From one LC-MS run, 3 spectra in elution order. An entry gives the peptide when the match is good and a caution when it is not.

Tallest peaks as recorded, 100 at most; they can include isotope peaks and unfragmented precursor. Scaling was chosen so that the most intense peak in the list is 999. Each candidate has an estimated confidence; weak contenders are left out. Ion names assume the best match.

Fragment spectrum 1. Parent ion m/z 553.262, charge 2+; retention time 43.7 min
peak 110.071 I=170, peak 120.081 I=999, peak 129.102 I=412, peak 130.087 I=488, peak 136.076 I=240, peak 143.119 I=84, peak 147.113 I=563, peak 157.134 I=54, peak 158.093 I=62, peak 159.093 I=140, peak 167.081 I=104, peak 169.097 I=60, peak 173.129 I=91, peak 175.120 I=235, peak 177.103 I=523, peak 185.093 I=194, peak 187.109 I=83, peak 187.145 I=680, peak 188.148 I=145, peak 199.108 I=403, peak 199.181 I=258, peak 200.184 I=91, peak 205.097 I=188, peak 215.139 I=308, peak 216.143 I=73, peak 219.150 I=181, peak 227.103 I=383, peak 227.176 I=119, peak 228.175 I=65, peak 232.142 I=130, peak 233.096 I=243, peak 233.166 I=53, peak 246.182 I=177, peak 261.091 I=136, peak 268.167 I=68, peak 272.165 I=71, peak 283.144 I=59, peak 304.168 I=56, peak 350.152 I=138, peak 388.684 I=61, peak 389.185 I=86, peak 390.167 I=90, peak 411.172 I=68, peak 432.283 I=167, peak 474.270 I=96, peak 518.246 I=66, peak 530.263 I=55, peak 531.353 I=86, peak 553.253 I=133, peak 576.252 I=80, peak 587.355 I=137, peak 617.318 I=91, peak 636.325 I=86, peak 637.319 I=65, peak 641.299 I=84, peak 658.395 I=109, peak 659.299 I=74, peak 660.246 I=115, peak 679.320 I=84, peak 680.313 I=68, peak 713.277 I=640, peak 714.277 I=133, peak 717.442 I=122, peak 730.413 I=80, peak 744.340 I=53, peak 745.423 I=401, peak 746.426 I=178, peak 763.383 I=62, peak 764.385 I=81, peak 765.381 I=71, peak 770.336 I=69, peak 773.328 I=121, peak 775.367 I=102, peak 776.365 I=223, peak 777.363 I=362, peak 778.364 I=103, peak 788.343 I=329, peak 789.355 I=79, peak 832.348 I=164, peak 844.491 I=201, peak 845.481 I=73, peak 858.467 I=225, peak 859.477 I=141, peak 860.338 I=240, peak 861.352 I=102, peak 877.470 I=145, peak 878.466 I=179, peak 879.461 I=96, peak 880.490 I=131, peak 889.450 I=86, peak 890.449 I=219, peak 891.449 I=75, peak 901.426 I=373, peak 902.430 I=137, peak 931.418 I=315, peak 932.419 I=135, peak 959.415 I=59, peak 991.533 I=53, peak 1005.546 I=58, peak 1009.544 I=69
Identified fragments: 147.113 y1 +K, 246.182 y2 +V, 530.263 y4 +D[Cation:Na]F, 659.299 y5 +E, 788.343 y6 +E, 901.426 y7 +L, 205.097 b2 +GF, 713.277 b6, 860.338 b7 +F, 959.415 b8 +V, 129.102 y1-H2O, 130.087 y1-NH3, 641.299 y5-H2O, 770.336 y6-H2O, 177.103 a2, 832.348 a7, 931.418 a8, 120.081 immonium F, 714.277 b6 M+1, 902.430 y7 M+1, 932.419 a8 M+1
Candidate: GFLEEDFVK with a sodium ion in place of a proton (+21.982 Da); the site is not settled [0.45]; or GFIEEDFVK and a sodium ion in place of a proton (+21.982 Da), position not fixed by the fragments [0.45]
Measured neutral mass: 1104.509 Da

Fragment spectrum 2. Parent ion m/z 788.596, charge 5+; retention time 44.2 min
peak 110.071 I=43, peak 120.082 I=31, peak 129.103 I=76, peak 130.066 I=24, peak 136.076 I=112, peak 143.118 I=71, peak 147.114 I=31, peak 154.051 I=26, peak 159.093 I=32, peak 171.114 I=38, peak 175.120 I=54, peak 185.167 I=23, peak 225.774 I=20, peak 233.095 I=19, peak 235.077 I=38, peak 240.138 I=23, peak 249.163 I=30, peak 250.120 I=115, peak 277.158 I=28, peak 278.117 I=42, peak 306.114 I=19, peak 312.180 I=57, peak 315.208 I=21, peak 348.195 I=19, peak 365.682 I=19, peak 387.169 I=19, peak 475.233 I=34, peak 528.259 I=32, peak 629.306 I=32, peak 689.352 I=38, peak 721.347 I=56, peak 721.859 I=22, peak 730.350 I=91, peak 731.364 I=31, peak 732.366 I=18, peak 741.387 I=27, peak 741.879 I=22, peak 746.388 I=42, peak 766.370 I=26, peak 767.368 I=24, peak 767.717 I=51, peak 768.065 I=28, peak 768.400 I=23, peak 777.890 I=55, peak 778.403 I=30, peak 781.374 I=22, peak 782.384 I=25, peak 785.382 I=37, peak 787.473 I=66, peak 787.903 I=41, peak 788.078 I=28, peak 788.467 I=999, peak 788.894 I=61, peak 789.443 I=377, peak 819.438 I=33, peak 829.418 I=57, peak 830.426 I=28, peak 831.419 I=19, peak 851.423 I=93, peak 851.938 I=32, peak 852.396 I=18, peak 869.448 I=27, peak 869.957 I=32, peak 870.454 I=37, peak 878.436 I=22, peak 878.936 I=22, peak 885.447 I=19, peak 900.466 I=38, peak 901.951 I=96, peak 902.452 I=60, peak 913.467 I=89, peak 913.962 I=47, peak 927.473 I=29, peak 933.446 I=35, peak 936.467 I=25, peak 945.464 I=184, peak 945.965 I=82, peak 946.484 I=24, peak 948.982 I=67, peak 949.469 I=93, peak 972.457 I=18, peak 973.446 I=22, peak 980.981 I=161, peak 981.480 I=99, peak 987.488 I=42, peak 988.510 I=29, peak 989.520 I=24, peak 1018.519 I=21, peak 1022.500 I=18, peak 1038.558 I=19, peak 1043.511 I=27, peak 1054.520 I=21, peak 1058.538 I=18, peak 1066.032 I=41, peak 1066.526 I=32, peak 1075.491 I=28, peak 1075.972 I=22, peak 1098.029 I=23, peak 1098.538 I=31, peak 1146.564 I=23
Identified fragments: 175.120 y1 +R, 312.180 y2 +H, 528.259 y4 +TD, 629.306 y5 +T, 730.350 y6 +T, 365.682 y6²⁺, 829.418 y7 +V, 900.466 y8 +A, 987.488 y9 +S, 1058.538 y10 +A, 278.117 b2 +NY, 1146.564 b10, 1066.032 y21-NH3²⁺, 250.120 a2, 110.071 immonium H, 136.076 immonium Y, 830.426 y7 M+1, 1066.526 y21-NH3²⁺ M+1
Candidate: NYTTERPVNAVTM[Oxidation]SPLLNHVVLGGGQDASAVTTTDHR as its M+1 isotope [0.70]; or NYTTERPVNAVTM[Oxidation]SPLLN[Deamidated]HVVLGGGQDASAVTTTDHR [0.10]; or something unlisted [0.20]
Measured neutral mass: 3937.944 Da (M+1 peak)

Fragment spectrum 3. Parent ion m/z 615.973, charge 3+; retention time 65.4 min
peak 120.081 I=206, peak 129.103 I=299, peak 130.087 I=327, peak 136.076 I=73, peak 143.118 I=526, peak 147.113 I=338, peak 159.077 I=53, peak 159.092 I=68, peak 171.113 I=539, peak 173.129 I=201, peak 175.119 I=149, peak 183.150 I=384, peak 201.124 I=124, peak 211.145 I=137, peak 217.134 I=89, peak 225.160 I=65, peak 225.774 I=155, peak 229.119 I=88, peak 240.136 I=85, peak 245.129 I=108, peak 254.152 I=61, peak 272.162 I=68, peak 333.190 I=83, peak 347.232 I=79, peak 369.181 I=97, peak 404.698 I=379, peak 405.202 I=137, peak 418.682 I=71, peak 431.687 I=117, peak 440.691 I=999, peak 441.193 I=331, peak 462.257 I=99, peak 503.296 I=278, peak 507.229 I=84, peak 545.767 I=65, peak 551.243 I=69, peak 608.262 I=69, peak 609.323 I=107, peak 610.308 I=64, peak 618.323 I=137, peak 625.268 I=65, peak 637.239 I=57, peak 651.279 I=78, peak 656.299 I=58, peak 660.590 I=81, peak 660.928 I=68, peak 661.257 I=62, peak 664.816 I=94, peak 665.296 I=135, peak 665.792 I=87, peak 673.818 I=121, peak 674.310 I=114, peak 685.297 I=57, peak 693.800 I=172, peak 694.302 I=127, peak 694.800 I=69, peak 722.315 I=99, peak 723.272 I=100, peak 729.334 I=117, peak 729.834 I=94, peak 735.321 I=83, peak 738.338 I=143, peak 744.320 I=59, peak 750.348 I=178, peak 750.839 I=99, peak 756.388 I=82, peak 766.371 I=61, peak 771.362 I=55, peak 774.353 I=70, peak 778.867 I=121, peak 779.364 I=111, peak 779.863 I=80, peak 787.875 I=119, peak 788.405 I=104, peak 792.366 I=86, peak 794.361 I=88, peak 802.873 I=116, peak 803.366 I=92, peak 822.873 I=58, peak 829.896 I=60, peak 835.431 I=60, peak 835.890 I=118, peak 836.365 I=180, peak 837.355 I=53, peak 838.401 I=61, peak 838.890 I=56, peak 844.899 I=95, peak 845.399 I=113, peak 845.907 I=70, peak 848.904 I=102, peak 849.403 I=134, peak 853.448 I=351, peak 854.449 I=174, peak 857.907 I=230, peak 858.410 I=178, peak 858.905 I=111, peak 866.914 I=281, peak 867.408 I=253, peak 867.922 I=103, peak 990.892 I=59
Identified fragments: 147.113 y1 +K, 347.232 y3 +TV, 462.257 y4 +D, 609.323 y5 +F, 756.388 y6 +F, 853.448 y7 +P, 673.818 y11²⁺, 738.338 y12²⁺ +E, 787.875 y13²⁺ +V, 838.401 y14²⁺ +T, 866.914 y15²⁺ +G, 171.113 b2 +LG, 272.162 b3 +T, 129.103 y1-H2O, 130.087 y1-NH3, 835.431 y7-H2O, 664.816 y11-H2O²⁺, 729.334 y12-H2O²⁺, 778.867 y13-H2O²⁺, 829.896 y14-NH3²⁺, 857.907 y15-H2O²⁺, 254.152 b3-H2O, 143.118 a2, 610.308 p-NH3³⁺, 120.081 immonium F, 729.834 y12-H2O²⁺ M+1, 779.364 y13-H2O²⁺ M+1, 779.863 y13-H2O²⁺ M+2, 854.449 y7 M+1, 858.410 y15-H2O²⁺ M+1, 858.905 y15-H2O²⁺ M+2, 867.408 y15²⁺ M+1
Candidate: LGTVEVQDLPFFDTVK + a potassium ion in place of a proton (+37.956 Da) (site open) [0.45]; or IGTVEVQDLPFFDTVK, carrying a potassium ion in place of a proton (+37.956 Da) at an undetermined site [0.45]
Measured neutral mass: 1844.897 Da

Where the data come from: The proteins underwent trypsin digestion. Fragmentation by HCD.